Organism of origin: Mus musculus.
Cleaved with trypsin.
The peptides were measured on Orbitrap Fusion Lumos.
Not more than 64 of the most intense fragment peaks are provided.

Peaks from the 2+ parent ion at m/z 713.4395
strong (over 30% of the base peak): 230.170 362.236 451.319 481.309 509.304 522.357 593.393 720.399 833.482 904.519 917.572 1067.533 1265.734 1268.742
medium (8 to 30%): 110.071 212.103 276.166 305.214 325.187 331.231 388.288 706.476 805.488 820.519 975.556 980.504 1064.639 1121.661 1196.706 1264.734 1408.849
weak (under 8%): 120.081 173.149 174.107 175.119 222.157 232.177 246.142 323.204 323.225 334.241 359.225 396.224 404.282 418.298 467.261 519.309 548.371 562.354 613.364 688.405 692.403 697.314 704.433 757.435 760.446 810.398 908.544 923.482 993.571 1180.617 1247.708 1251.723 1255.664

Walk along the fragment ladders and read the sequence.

For the precursor at m/z 713.4395 in charge state 2+, the neutral mass is 1424.864 Da.

Stepping through the y ions from the C-terminus, beginning from water plus a proton (19.018):
y1 451.319: +432.301 = K(+304.21)
y2 522.357: +71.038 = A
y3 593.393: +71.036 = A
y4 706.476: +113.083 = L/I
y5 820.519: +114.043 = N
y6 917.572: +97.053 = P
y7 1064.639: +147.067 = F
Beyond the last y ion, up to the whole peptide (MH+): 361.23 = G with the terminal +304.21

The b series is read from the N-terminus and starts from a proton (1.007):
b1 362.236: +361.229 = G with the terminal +304.21
b2 509.304: +147.068 = F
b4 720.399: +211.095 = tentatively N + P, order unknown
b5 833.482: +113.083 = L/I
b6 904.519: +71.037 = A
b7 975.556: +71.037 = A
The gap from the last b ion to the whole peptide (MH+, less water) is 432.31, which corresponds to K(+304.21)

Calculated mass 1424.864 Da; matched peptide [TMTpro]-GFPNIAAK[TMTpro]. Telling L from I takes more than these masses.

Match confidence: very strong
Peaks accounted for:
imm. F 120.081
int. PN 212.103
cleaved tag 305.214
int. PNI 325.187
a1 334.241
b1 362.236
int. PNIA 396.224
y1 451.319
int. PNIAA 467.261
a2 481.309
b2 509.304
y2 522.357
y3 593.393
a4 692.403
prec-H2O 2+ 704.433
y4 706.476
b4 720.399
a5 805.488
y5 820.519
b5 833.482
b6 904.519
y6 917.572
b7 975.556
y7 1064.639